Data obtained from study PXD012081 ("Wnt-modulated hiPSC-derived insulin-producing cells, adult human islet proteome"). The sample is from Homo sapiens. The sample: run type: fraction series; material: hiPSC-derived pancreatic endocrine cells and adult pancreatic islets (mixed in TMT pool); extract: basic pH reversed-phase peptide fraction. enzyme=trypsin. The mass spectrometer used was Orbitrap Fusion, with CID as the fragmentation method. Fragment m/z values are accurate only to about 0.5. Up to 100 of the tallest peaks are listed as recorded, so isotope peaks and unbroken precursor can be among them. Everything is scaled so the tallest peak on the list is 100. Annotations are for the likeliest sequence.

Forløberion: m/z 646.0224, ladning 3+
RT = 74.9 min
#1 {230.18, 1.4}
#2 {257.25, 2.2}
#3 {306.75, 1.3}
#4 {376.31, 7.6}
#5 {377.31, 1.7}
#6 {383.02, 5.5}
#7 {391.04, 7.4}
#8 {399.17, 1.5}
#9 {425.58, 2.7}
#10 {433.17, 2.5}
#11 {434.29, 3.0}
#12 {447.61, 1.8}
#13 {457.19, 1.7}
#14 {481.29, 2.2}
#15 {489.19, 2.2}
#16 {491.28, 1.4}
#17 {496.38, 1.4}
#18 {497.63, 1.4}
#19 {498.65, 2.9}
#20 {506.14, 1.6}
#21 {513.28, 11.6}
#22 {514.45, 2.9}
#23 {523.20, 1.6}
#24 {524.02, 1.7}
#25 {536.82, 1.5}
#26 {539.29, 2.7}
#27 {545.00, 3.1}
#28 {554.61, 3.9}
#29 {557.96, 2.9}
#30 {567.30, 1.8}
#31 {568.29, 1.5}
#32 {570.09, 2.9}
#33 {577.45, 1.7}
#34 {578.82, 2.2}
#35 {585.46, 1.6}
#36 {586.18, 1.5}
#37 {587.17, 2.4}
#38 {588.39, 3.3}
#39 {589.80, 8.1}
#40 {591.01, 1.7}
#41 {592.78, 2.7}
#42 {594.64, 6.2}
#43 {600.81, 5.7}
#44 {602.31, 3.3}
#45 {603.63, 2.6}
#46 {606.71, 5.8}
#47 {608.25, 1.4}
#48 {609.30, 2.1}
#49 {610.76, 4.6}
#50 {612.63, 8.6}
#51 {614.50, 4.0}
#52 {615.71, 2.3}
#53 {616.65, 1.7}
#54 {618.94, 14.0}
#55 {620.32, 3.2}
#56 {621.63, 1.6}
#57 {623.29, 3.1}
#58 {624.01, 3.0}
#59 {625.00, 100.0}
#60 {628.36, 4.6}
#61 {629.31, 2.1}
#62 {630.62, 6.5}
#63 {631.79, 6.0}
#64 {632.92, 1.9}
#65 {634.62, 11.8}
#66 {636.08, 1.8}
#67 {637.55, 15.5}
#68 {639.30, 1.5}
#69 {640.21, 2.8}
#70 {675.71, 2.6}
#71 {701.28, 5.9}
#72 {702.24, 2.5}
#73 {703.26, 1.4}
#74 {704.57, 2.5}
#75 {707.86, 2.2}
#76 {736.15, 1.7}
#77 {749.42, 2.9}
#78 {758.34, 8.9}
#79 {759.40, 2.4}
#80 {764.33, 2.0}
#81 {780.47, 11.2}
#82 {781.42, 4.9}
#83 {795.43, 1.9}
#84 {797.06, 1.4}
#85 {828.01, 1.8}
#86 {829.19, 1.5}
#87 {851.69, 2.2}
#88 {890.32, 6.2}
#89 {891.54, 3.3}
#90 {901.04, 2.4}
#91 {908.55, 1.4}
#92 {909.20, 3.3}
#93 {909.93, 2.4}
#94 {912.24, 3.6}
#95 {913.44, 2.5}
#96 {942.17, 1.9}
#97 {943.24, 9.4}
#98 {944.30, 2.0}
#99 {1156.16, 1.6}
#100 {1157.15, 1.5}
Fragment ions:
376.31 y1 +K(tmt)
513.28 y2 +H
780.47 y5 +PAV
589.80 y9++
588.39 b3 +(tmt)-DGW
701.28 b4 +L
758.34 b5 +G
578.82 b9++
377.31 y1 isotope
514.45 y2 isotope
702.24 b4 isotope
759.40 b5 isotope
781.42 y5 isotope
Proposed sequence: (tmt)-DGWLGPGPM(ox)PAVHK(tmt)
Probability: 0.99
Mods: a TMT 6/10/11-plex tag on the N-terminus, oxidation on M9 and a TMT 6/10/11-plex tag on K14
Formula: C83[13C]8H140N20[15N]2O22S
Share of listed intensity explained: 16%
Cleavages seen: 6 of 13
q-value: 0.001
From protein: Isoform 3 of Ligand-dependent corepressor (LCOR, Q96JN0-3)
Location: 421-434
Protein's organism: Homo sapiens